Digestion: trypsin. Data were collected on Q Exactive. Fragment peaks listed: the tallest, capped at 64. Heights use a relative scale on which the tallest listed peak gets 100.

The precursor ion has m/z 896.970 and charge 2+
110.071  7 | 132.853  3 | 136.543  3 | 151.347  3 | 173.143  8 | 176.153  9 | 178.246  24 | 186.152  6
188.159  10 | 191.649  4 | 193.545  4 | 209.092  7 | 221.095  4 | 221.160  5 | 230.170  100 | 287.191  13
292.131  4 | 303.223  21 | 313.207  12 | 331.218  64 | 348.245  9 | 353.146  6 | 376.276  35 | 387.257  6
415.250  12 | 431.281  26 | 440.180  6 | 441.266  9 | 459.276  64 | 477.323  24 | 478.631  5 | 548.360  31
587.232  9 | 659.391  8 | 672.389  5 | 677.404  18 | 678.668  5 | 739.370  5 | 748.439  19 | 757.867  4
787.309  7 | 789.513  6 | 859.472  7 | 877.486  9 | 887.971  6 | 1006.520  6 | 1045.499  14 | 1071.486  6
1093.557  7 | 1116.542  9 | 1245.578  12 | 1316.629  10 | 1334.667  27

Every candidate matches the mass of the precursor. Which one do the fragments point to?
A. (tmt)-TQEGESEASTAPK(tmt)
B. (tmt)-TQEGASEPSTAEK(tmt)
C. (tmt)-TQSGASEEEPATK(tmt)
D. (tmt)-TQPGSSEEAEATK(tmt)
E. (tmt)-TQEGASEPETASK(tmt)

Best fit: D

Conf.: near certain
Explained peaks: 376.276 y1+; 477.323 y2+; 548.360 y3+; 677.404 y4+; 748.439 y5+; 877.486 y6+; 1006.520 y7+; 1093.557 y8+; 1334.667 y11+; 331.218 b1+; 459.276 b2+; 1045.499 b8+; 1116.542 b9+; 1245.578 b10+; 659.391 y4-H2O+; 859.472 y6-H2O+; 441.266 b2-H2O+; 303.223 a1+; 431.281 a2+; 887.971 prec-H2O++; 587.232 int(PGSSEE); 230.170 cleaved tag